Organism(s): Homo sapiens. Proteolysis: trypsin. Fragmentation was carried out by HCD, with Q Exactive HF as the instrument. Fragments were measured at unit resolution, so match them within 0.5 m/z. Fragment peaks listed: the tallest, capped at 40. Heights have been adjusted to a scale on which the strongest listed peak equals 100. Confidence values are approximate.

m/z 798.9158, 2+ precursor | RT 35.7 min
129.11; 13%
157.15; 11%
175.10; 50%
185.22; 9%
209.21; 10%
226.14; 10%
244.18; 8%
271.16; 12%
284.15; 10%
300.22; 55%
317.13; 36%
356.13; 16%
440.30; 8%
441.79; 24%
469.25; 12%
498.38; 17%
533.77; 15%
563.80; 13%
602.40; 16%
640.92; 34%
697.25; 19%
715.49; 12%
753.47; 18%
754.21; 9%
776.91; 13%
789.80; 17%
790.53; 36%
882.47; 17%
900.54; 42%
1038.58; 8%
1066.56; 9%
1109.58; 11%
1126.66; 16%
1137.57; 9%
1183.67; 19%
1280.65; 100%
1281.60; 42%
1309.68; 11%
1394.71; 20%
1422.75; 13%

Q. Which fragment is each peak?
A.
y1: 175.10
y6: 602.40
y7: 715.49
y9: 900.54
y11: 1126.66
y11 2+: 563.80
y12: 1183.67
y13: 1280.65
y13 2+: 640.92
b2: 317.13
b6: 697.25
b7: 754.21
b8: 882.47
b9 2+: 498.38
b10: 1066.56
b10 2+: 533.77
b11: 1137.57
b13: 1309.68
b14: 1422.75
y1-H2O: 157.15
y2-NH3: 271.16
b2-NH3: 300.22
a10: 1038.58
a14: 1394.71
b8 2+ or y9-H2O 2+: 441.79
y11-NH3 or a11: 1109.58
precursor-H2O 2+: 789.80
y13 M+1: 1281.60

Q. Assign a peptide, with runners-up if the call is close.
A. C[+57.0215]RPGPEGQLAATALR 99%